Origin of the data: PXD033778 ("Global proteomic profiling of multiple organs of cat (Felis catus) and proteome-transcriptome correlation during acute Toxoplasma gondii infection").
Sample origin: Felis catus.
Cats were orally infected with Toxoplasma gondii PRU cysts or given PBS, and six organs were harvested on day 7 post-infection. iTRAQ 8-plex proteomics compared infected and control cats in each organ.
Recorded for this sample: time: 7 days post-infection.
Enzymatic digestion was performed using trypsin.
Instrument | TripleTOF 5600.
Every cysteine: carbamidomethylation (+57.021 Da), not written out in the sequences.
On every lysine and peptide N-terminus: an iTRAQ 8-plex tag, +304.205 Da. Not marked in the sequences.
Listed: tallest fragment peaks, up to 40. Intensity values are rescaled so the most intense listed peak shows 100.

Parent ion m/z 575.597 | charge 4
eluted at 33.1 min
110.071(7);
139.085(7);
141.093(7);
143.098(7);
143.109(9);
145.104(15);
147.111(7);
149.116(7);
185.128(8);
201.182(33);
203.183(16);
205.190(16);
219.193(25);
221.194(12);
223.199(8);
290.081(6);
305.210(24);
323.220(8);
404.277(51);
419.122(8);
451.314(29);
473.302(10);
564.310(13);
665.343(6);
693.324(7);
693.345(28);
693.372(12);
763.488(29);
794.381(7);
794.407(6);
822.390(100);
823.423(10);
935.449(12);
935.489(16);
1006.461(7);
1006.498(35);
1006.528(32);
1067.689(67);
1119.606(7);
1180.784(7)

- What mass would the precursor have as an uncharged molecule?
  In daltons, 2298.359, from (m/z − 1.00728) × 4.

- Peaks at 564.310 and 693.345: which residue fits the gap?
  Measured gap 129.035 versus residue mass 129.043: a match to glutamate (E).

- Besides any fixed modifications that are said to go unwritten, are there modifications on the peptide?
  No modification to report.

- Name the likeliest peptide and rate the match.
  VCEEIAIIPSKK
Match confidence: near certain

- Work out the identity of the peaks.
  185.13 (internal-IA); 290.08 (internal-CE); 305.21 (intact tag); 404.28 (b1); 419.12 (internal-CEE); 451.31 (y1); 564.31 (b2); 665.34 (a3); 693.35 (b3); 822.39 (b4); 935.49 (b5); 1006.53 (b6); 1067.69 (y4); 1119.61 (b7); 1180.78 (y5)

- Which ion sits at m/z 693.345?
  The peak at m/z 693.345 comes from b3, that is, the first 3 residues (VCE), charge 1+.

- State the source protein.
  Small ribosomal subunit protein eS17 (RPS17, P63275), residues 34 to 45.